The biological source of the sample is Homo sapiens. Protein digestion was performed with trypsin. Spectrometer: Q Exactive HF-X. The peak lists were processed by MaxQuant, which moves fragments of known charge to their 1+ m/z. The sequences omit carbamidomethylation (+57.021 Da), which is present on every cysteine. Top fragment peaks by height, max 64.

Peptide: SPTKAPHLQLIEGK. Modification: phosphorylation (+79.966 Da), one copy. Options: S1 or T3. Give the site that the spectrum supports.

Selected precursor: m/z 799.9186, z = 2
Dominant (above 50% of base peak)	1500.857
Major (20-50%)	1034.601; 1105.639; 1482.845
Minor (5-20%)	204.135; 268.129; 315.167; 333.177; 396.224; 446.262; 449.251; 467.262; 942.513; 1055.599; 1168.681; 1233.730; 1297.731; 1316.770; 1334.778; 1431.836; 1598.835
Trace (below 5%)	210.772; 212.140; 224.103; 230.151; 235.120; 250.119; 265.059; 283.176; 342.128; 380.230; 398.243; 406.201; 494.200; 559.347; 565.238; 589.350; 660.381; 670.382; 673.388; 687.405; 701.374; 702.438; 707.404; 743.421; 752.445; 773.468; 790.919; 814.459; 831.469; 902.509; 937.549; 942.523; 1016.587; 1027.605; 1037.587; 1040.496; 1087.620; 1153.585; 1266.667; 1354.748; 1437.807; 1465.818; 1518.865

Fits S1, not T3: b2 at 265.059, y12 at 1334.778 and y13 at 1431.836. The site is S1, and the peptide is written S[Phospho]PTKAPHLQLIEGK.

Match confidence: 99%
Fragment assignments: y2 204.14, y3 333.18, y4 446.26, y5 559.35, y6 687.41, y8 937.55, y9 1034.60, y10 1105.64, y11 1233.73, y12 1334.78, y13 1431.84, b2 265.06, b4 494.20, b5 565.24, b9 1040.50, b10 1153.59, b11 1266.67, y3-H2O 315.17, y6-NH3 670.38, y9-H2O 1016.59, y10-H2O 1087.62, y12-H2O 1316.77, b3-H3PO4 268.13, b4-H3PO4 396.22, b5-H3PO4 467.26, b7-H3PO4 701.37, b8-H3PO4 814.46, b9-H3PO4 942.51, b10-H3PO4 1055.60, b11-H3PO4 1168.68, b12-H3PO4 1297.73, b13-H3PO4 1354.75, parent-H2O++ 790.92, parent 1598.84, int. TK-H2O 212.14, int. TK 230.15, int. PH 235.12, int. PTKA 398.24, int. PHLQL 589.35